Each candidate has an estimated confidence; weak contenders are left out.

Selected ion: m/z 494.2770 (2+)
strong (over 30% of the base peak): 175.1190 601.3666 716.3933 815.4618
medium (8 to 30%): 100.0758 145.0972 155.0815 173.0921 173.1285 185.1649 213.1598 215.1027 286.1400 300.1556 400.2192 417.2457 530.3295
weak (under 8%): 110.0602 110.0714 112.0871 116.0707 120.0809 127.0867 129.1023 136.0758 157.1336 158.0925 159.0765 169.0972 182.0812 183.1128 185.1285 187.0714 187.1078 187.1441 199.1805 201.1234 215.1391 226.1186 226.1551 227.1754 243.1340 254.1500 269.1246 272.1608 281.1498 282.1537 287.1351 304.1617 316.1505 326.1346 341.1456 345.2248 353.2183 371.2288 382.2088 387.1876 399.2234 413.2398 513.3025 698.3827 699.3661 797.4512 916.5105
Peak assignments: no ion series assigned
Assignment: unidentified

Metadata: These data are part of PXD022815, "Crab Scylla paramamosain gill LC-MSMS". Organism: Scylla paramamosain. Digestion of the proteins employed trypsin. Setup: Orbitrap Fusion Lumos, HCD.